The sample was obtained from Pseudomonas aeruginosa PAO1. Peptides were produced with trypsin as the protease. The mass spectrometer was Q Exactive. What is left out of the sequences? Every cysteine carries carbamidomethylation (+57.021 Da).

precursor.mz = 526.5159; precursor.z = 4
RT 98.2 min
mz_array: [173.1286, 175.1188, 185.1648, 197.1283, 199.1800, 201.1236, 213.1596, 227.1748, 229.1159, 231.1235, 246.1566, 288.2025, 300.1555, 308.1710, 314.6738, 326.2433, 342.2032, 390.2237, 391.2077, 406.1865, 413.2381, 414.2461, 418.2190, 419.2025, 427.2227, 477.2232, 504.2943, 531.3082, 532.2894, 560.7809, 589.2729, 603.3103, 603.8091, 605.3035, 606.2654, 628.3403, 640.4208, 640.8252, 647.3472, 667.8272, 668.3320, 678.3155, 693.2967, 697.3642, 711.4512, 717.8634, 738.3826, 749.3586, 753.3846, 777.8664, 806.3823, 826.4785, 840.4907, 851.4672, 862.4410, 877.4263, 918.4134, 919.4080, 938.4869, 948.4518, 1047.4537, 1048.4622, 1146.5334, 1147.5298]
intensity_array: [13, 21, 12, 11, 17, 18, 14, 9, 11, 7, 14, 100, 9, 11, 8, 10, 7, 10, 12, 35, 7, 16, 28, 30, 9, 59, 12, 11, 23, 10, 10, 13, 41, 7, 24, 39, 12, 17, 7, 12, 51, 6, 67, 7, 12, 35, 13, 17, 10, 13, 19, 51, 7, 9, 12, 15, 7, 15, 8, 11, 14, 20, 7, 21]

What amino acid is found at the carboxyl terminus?
Arginine, written R.

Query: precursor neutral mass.
From (m/z − 1.00728) × 4 we get 2102.034 Da.

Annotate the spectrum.
175.12 (y1 +R), 246.16 (y2 +A), 406.19 (y3 +C), 477.22 (y4 +A), 606.27 (y5 +E), 693.30 (y6 +S), 806.38 (y7 +I), 877.43 (y8 +A), 948.45 (y9 +A), 777.87 (y14²⁺), 418.22 (b4-H2O), 419.20 (b4-NH3), 531.31 (b5-H2O), 532.29 (b5-NH3), 605.30 (b11-NH3²⁺), 640.83 (b12-NH3²⁺), 697.36 (b13-NH3²⁺), 308.17 (internal LGH), 678.32 (internal PEDKHA)

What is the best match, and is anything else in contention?
QLGHLPEDKHAAISEACAR (confidence 99%)

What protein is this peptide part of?
Aspartate ammonia-lyase (aspA, Q9HTD7), residues 66 to 84.

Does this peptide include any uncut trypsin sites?
After K9; 1 in total.

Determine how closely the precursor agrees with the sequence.
The error is +0.8 ppm relative to the theoretical m/z of 526.5155.

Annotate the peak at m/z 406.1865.
You are looking at y3 at m/z 406.1865, which corresponds to the last 3 residues (CAR), charge 1+.